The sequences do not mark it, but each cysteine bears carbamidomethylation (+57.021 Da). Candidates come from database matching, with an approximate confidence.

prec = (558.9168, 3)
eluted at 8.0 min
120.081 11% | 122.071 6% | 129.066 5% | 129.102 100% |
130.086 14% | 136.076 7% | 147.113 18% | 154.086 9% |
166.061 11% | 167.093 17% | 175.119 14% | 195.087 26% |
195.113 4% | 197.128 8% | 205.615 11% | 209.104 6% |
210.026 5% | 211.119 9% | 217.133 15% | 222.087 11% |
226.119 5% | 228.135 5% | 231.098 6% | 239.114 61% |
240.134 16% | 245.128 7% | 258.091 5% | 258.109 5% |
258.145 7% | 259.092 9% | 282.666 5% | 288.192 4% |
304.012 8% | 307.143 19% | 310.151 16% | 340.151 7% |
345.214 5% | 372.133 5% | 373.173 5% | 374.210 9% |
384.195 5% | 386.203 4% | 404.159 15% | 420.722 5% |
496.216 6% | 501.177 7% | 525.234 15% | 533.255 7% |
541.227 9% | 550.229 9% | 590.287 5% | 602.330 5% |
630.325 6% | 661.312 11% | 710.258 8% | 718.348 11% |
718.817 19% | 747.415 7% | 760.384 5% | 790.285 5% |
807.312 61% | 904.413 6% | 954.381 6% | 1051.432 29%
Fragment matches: 120.081 (F immonium), 129.102 (y1-H2O), 130.086 (y1-NH3), 147.113 (y1), 211.119 (a2), 239.114 (b2), 258.109 (int. AGE), 307.143 (y2), 310.151 (b3), 372.133 (int. PCN), 386.203 (int. AGEK), 404.159 (y6 2+), 496.216 (b5), 501.177 (int. PCNE), 525.234 (y13 3+), 550.229 (y4), 710.258 (y5), 718.817 (y12 2+), 790.285 (y6-NH3), 807.312 (y6), 954.381 (y7), 1051.432 (y8)
Candidate: THAGEKPFPCNECK - secure
Elemental formula: C70H107N21O23S2; Error: -0.3 ppm; Share of listed intensity explained: 56%; Bond coverage: 11 of 13; Source protein: Zinc finger protein 840 (ZNF840P, A6NDX5); Residues: 542-555; Organism: Homo sapiens; Neutral mass: 1673.729 Da

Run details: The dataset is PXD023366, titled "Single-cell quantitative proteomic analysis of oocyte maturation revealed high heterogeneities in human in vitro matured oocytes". Sample source (organism): Homo sapiens. The protease used was trypsin. Instrument = Q Exactive HF; fragmentation = HCD.